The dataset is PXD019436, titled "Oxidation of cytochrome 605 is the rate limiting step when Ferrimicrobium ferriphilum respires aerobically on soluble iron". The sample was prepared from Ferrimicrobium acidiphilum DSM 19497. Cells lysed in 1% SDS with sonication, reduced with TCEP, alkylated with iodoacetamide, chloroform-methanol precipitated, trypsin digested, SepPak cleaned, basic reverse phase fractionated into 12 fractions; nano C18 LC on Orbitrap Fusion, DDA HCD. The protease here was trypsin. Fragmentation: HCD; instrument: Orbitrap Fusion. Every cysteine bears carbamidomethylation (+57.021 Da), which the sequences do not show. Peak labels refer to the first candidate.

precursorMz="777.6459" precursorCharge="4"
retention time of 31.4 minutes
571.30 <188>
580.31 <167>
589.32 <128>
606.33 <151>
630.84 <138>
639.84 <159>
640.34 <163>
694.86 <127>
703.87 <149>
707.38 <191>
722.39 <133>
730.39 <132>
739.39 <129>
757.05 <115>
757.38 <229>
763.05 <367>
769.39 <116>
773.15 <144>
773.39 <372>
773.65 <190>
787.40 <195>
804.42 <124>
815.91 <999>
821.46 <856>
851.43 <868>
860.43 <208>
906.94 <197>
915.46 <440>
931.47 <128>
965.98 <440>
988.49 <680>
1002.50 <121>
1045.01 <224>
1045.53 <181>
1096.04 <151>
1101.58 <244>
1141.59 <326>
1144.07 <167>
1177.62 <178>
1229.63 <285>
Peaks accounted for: b12-H2O++ (580.31), b12++ (589.32), int. PNPPTV (606.33), b13-H2O++ (630.84), b13++ (639.84), b14-H2O++ (694.86), b14++ (703.87), y15++ (707.38), b7 (722.39), b15-H2O++ (730.39), b15++ (739.39), y24+++ (763.05), precursor-H2O++++ (773.15), precursor-NH3++++ (773.39), precursor-NH3++++ M+1 (773.65), y16++ (787.40), b8-NH3 (804.42), y17++ (815.91), b8 (821.46), y18++ (851.43), y8 (860.43), y19-NH3++ (906.94), y19++ (915.46), y9 (931.47), y20++ (965.98), y10 (988.49), y22++ (1045.01), y11 (1101.58), y24++ (1144.07), b12 (1177.62), y13 (1229.63)
Top candidate: SKPNPPTVPTSATQAGCALGALGATM[+15.9949]SGHLAK, 90%
Modifications: oxidation on M26
Share of listed intensity explained: 85%
Backbone bonds with an ion: 14 of 31
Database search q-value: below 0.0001
Species: Ferrimicrobium acidiphilum
Measured neutral mass: 3106.554 Da